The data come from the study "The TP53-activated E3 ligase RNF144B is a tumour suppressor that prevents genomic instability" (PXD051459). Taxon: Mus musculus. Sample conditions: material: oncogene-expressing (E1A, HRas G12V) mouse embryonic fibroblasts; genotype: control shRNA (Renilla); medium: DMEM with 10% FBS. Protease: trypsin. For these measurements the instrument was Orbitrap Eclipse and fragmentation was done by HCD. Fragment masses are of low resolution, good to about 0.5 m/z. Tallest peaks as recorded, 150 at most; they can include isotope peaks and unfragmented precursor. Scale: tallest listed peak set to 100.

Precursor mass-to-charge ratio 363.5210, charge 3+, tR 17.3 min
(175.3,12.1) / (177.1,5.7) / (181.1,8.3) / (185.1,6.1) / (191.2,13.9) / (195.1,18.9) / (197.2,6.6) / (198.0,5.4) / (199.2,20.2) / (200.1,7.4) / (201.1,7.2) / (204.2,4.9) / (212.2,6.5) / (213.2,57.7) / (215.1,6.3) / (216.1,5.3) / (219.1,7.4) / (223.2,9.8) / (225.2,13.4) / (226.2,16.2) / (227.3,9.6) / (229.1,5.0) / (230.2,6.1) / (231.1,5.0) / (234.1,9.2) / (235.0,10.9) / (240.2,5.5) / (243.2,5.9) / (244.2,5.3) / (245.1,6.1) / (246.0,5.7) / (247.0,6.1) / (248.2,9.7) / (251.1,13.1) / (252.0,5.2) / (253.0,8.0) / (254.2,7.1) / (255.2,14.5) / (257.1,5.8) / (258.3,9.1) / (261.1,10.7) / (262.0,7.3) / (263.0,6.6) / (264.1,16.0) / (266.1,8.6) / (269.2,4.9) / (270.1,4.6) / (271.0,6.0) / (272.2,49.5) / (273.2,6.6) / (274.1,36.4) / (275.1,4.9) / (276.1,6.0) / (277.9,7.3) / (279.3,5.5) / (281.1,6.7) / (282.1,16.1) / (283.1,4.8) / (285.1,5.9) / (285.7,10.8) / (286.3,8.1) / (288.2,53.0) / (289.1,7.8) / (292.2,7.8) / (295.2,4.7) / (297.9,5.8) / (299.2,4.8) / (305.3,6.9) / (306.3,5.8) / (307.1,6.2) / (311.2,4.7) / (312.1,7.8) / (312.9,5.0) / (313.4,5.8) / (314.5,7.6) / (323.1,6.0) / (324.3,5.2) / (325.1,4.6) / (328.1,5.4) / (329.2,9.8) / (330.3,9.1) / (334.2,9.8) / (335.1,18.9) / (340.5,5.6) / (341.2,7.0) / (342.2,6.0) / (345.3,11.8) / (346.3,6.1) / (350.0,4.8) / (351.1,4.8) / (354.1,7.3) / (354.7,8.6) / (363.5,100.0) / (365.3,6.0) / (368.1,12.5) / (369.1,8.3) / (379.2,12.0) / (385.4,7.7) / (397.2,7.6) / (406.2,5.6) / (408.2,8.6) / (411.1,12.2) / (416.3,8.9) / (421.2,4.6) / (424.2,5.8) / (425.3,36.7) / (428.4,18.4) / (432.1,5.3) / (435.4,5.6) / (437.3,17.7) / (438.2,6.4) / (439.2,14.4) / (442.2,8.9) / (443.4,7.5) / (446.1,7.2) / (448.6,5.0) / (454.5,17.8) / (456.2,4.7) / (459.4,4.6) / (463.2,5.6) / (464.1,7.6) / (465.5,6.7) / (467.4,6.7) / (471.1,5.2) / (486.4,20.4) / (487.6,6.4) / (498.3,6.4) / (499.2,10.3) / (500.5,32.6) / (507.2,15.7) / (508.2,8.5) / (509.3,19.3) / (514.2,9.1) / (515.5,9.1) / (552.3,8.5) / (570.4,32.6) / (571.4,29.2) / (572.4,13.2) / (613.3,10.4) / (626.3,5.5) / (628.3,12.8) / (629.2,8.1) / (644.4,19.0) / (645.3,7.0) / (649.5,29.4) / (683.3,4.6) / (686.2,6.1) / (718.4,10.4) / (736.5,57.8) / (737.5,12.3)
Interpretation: ASGHSYTLPR
Confidence: firm, 99%
Next best: -
Modified residues: none
Calculated monoisotopic mass: 1087.5411 Da
Precursor mass error: +0.1 ppm
Source protein: UPF3 regulator of nonsense transcripts homolog B (yeast) (Upf3b, Q3ULL6)
Protein positions: 301-310
Taxon: Mus musculus
Observed mass: 1087.541 Da
Order taken from the database: S2-G3
Ion assignments: 736.5 = y6, 272.2 = y2, 649.5 = y5, 486.4 = y4, 509.3 = y9 2+, 437.3 = y7 2+, 737.5 = y6 isotope, 175.3 = y1, 385.4 = y3